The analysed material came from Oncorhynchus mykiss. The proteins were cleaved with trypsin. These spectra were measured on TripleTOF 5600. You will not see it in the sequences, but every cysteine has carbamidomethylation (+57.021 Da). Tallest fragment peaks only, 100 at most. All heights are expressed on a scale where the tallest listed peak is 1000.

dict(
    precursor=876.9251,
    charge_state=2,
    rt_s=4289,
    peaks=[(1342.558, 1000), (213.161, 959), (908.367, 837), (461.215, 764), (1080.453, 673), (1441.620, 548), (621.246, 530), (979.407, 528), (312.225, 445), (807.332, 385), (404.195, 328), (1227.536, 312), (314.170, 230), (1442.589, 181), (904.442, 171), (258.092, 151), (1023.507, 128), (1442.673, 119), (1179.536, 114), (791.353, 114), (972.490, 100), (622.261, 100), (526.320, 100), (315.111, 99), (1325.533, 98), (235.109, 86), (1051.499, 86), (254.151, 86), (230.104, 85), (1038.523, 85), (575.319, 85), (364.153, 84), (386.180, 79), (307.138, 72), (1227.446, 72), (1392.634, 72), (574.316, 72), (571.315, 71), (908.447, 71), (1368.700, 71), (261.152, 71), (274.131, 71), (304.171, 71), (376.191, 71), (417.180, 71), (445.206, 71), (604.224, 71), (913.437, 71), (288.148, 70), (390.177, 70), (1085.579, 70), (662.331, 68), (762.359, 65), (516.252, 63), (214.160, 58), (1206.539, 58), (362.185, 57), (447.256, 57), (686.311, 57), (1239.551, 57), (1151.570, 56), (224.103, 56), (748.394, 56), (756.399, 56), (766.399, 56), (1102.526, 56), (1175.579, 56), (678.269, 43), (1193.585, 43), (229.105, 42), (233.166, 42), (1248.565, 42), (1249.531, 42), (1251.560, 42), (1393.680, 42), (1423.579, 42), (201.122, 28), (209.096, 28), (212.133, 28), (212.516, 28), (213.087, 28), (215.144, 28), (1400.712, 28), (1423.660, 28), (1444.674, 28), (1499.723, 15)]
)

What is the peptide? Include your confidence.
LVVVDFTATWCGPCK [confident]

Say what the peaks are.
ion	m/z
y11	1342.558
b2	213.161
y7	908.367
y4	461.215
y9	1080.453
y12	1441.620
y5	621.246
y8	979.407
b3	312.225
y6	807.332
y3	404.195
y10	1227.536
internal VVD	314.170
internal PC	258.092
b5	526.320
internal CGP	315.111
y11-NH3	1325.533
y2	307.138
y5-NH3	604.224

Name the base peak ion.
The signal at m/z 1342.558 is annotated y11: the last 11 residues (DFTATWCGPCK), charge 1+.

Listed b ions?
b2, b3 and b5.